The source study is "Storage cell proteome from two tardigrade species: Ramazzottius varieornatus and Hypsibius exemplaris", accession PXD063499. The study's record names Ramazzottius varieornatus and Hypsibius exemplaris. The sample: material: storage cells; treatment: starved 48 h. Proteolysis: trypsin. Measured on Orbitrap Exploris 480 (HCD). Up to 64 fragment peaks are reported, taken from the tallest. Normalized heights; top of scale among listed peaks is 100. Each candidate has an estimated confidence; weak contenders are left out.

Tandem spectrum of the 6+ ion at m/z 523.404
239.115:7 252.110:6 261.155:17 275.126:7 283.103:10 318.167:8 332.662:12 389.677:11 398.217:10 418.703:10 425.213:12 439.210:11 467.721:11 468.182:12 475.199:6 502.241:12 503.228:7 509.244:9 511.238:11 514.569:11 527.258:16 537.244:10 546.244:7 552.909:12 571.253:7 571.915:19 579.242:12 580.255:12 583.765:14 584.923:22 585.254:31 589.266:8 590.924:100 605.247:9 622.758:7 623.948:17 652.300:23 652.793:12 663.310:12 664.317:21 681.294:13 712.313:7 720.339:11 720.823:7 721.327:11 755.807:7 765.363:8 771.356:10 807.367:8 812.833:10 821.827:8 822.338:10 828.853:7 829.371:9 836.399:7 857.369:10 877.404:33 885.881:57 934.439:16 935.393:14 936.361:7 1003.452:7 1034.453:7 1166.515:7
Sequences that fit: {"DVANHSGPVGSSSAVGGN(+0.98)THHGSADATHEHNK": "probable, 95%"}
Mods: deamidation on N18
Calculated mass: 3134.3786 Da
Matched intensity: 68%
Bonds covered: 20 of 31
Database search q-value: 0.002
Species: Ramazzottius varieornatus
Measured neutral mass: 3134.380 Da
Assigned peaks:
239.115  int TH
252.110  int NH
261.155  y2
275.126  int HH
332.662  y5^2+
389.677  b8^2+
398.217  y3
418.703  y7^2+
439.210  b9^2+
467.721  b10^2+
503.228  y9-17^2+
509.244  y4-18
511.238  b11^2+
514.569  y14^3+
527.258  y4
537.244  b5
546.244  b12-17^2+
552.909  y15^3+
571.915  y16^3+
583.765  y11^2+
589.266  b13-18^2+
590.924  y17^3+
623.948  y18^3+
652.300  y12^2+
664.317  y5
681.294  b7
712.313  y13-17^2+
720.823  y13^2+
721.327  y13^2+ isotope
765.363  y6
771.356  y14^2+
828.853  y15^2+
836.399  y7
857.369  y16^2+
877.404  b9
885.881  y17^2+
934.439  b10
1003.452  b11-18
1166.515  y11